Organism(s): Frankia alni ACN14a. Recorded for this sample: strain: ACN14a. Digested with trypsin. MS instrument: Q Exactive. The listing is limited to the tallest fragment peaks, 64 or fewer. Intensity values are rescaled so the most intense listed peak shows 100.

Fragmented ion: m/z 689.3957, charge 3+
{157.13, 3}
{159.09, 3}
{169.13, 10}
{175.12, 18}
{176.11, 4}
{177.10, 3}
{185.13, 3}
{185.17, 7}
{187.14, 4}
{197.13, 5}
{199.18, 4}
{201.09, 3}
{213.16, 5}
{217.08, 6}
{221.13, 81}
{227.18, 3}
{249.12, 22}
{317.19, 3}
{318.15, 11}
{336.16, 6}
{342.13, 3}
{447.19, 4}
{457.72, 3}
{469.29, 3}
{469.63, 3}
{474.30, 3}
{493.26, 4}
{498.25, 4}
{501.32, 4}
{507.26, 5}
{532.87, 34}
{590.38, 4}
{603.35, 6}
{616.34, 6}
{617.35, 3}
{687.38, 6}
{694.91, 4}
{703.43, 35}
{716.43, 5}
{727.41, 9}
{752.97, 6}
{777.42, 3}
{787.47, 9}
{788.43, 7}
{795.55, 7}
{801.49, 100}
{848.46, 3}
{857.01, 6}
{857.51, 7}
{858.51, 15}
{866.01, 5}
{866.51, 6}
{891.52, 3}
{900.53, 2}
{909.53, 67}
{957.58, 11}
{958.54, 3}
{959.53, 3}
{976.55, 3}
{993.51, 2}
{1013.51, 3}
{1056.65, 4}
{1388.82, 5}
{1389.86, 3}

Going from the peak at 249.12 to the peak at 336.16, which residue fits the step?
The step is 87.04; serine (S) has residue mass 87.03 and matches it.

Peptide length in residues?
The peptide is 18 residues long.

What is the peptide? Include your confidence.
1) TFSEPVPEDLRPLLALLR (prob. 0.99)

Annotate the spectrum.
175.12	y1
795.55	y7
532.87	y9^2
590.38	y10^2
703.43	y12^2
752.97	y13^2
801.49	y14^2
866.01	y15^2
909.53	y16^2
249.12	b2
336.16	b3
1388.82	y12-17
694.91	y12-17^2
857.01	y15-18^2
857.51	y15-17^2
900.53	y16-18^2
318.15	b3-18
447.19	b4-18
221.13	a2
157.13	LA-28 internal
169.13	PV-28 internal
185.13	LA internal
197.13	PV internal
199.18	LL-28 internal
217.08	SE internal
227.18	LL internal
342.13	PED internal
866.51	y15^2 M+1

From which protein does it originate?
Uncharacterized protein (FRAAL4281, Q0RHV0), residues 91 to 108.